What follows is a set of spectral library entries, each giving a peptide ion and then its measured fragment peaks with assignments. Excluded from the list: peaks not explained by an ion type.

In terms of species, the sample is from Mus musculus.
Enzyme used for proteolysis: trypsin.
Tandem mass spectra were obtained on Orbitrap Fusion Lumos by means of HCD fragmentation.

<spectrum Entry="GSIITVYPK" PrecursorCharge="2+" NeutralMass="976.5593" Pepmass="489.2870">
<mz_values>129.101 130.085 136.075 145.060 147.112 173.128 197.127 199.180 201.122 215.138 226.154 227.175 240.133 244.165 258.144 296.196 314.208 407.228 506.297 607.345 720.430</mz_values>
<intensity_values>30 8 12 9 26 11 8 20 14 5 14 5 47 100 20 15 5 42 13 72 67</intensity_values>
<ion>"y1-H2O+" "y1-NH3+" "Y immonium" "b2+" "y1+" "int. SI-CO" "int. IT-H2O" "int. II-CO" "int. SI" "int. IT" "y2-H2O+" "int. II" "b3-H2O+" "y2+" "b3+" "int. SII-H2O" "int. SII" "y3+" "y4+" "y5+" "y6+"</ion>
</spectrum>
Match probability: 99%

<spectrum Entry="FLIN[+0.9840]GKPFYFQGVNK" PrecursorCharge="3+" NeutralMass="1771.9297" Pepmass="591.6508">
<mz_values>120.081 129.102 136.076 147.113 186.124 233.165 244.130 261.159 301.151 414.236 417.246 545.301 550.284 614.331 642.843 643.343 691.843 692.371 700.355 756.898 855.433 1002.507 1082.542 1099.558</mz_values>
<intensity_values>92 60 6 7 14 100 6 58 15 12 13 8 18 6 11 12 6 18 35 32 11 8 7 83</intensity_values>
<ion>"F immonium" "y1-H2O+" "Y immonium" "y1+" "int. GK" "a2+" "y2-NH3+" "b2+" "int. N[+0.9840]GK" "int. IN[+0.9840]GK" "y4+" "y5+" "y9++" "y10++" "y11++" "y11++ isotope" "y12-NH3++" "y6+" "y12++" "b13++" "y7+" "y8+" "y9-NH3+" "y9+"</ion>
</spectrum>
Match probability: 98%

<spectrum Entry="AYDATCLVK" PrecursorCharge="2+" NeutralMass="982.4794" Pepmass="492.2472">
<mz_values>129.102 130.085 136.075 147.112 207.112 235.107 246.180 279.097 288.119 318.148 350.134 359.265 389.185 391.128 462.275 504.212 563.322 634.360 731.381 749.387 912.452</mz_values>
<intensity_values>15 7 91 15 100 15 11 9 3 5 7 6 5 8 7 20 12 25 4 82 6</intensity_values>
<ion>"y1-H2O+" "y1-NH3+" "Y immonium" "y1+" "a2+" "b2+" "y2+" "int. YD" "int. DAT" "int. TCL" "b3+" "y3+" "int. ATCL" "int. DATC" "y4+" "b5-H2O+" "y5+" "y6+" "y7-H2O+" "y7+" "y8+"</ion>
</spectrum>
Match probability: 99%